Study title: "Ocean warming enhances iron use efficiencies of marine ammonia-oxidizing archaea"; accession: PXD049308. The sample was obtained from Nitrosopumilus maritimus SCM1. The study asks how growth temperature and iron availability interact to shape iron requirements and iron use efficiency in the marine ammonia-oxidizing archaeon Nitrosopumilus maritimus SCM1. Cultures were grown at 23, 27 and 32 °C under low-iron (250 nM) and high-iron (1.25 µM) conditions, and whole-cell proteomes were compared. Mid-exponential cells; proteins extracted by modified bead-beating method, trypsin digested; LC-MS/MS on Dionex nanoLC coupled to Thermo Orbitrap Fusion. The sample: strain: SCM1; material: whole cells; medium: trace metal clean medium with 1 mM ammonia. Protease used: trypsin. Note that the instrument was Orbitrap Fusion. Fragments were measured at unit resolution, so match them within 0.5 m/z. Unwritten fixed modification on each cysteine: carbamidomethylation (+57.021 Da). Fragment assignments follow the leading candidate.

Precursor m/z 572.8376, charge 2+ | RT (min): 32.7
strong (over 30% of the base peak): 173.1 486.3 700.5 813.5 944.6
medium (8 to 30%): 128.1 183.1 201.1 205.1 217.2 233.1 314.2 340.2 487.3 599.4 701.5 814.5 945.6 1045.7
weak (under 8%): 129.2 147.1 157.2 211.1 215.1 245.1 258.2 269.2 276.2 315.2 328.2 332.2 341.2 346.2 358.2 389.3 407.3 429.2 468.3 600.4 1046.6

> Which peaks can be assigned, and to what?
147.1  y1
276.2  y2
389.3  y3
486.3  y4
599.4  y5
700.5  y6
813.5  y7
407.3  y7²⁺
944.6  y8
1045.7  y9
201.1  b2
332.2  b3
258.2  y2-H2O
468.3  y4-H2O
183.1  b2-H2O
314.2  b3-H2O
173.1  a2
487.3  y4+i
600.4  y5+i
701.5  y6+i
814.5  y7+i
945.6  y8+i

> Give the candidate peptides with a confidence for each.
VTMITIPLEK [99%]

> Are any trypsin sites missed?
None.